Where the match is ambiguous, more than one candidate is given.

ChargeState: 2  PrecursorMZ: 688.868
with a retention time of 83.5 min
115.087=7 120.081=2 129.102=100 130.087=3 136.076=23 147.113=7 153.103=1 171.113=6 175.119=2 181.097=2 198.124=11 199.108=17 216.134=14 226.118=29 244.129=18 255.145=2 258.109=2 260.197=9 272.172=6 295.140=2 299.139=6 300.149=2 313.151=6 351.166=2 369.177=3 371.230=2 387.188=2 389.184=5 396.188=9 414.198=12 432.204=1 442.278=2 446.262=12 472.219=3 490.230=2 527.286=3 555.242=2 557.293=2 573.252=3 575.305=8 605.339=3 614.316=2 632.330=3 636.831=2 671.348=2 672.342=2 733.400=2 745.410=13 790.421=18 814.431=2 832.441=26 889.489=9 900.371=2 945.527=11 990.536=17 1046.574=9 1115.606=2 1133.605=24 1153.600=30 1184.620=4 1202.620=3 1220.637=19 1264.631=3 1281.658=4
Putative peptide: (cam)-VSSTLSGLEGELK (prob. 80%)
Observed mass: 1375.721 Da
Peak annotations: 129.102 -> a1, 130.087 -> y1-NH3, 147.113 -> y1, 171.113 -> int. GL, 216.134 -> a2, 226.118 -> b2-H2O, 244.129 -> b2, 260.197 -> y2, 313.151 -> b3-H2O, 371.230 -> y3-H2O, 387.188 -> int. SGLE, 414.198 -> b4-H2O, 446.262 -> y4, 527.286 -> b5-H2O, 557.293 -> y5-H2O, 575.305 -> y5, 614.316 -> b6-H2O, 632.330 -> b6, 745.410 -> y7, 814.431 -> y8-H2O, 832.441 -> y8, 945.527 -> y9, 1046.574 -> y10, 1133.605 -> y11, 1202.620 -> y12-H2O, 1220.637 -> y12

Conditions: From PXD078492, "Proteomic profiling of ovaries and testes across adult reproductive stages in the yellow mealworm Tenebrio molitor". Source species: Tenebrio molitor. Recorded for this sample: material: ovary; time: 1 days post-eclosion. Digestion protease: trypsin. Mass spectrometer Q Exactive HF, fragmentation HCD.